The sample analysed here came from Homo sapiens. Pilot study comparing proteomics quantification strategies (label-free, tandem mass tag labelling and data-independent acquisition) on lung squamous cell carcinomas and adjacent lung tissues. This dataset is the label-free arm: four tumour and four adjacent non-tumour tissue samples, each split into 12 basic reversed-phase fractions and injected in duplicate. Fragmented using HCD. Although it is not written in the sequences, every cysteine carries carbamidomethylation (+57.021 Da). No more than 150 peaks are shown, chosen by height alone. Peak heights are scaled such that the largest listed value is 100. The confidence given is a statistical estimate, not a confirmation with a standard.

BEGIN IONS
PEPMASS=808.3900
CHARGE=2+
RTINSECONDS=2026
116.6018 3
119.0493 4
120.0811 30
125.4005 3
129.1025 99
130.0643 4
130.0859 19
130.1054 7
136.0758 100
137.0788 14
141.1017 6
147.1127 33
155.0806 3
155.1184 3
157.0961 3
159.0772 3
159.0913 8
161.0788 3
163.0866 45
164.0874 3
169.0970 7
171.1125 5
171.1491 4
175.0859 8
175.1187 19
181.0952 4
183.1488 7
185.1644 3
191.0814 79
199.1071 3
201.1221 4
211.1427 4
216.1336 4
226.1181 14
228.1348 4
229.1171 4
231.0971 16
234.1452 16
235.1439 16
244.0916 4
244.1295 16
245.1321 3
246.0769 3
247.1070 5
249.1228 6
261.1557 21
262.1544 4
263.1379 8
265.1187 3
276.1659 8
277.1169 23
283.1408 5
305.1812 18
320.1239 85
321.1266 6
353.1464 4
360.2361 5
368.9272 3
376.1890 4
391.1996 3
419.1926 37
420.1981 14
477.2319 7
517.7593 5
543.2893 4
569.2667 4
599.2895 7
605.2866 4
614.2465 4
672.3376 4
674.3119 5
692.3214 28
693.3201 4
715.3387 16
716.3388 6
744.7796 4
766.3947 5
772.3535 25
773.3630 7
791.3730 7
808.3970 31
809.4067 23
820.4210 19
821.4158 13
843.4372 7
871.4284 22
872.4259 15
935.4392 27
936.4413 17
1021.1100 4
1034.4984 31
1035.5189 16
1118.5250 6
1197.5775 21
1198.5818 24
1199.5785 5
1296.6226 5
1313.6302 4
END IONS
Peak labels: y1+ +K = 147.1127, y2+ +S = 234.1452, y3+ +A = 305.1812, y5+ +GD = 477.2319, y6+ +Q = 605.2866, y7+ +S = 692.3214, y8+ +K = 820.4210, y9+ +D = 935.4392, y10+ +V = 1034.4984, y10++ = 517.7593, y11+ +Y = 1197.5775, y11++ = 599.2895, b1+ +[Carbamyl]-F = 191.0814, b2+ +E = 320.1239, b3+ +V = 419.1926, y1-H2O+ = 129.1025, y1-NH3+ = 130.0859, y2-H2O+ = 216.1336, y7-H2O+ = 674.3119, a1+ = 163.0866, a3+ = 391.1996, AS internal = 159.0772, EV-CO internal = 201.1221, EV internal = 229.1171, VY-CO internal = 235.1439, GDA internal = 244.0916, DK internal = 244.1295, VY internal = 263.1379, immonium F = 120.0811, immonium Y = 136.0758, y1-H2O+ 13C = 130.1054, immonium Y 13C = 137.0788, DK internal 13C = 245.1321, b2+ 13C = 321.1266, b3+ 13C = 420.1981, y7+ 13C = 693.3201, y9+ 13C = 936.4413, y11+ 13C = 1198.5818, y11+ 13C2 = 1199.5785
Top hit: [Carbamyl]-FEVYVDKSQGDASK
Chance of being right: 90%
Formula: C70H106N18O26 | Theoretical neutral mass: 1614.7526 Da | Precursor error: +8.0 ppm | Source protein: Filamin-A (FLNA, P21333) | Precursor neutral mass: 1614.765 Da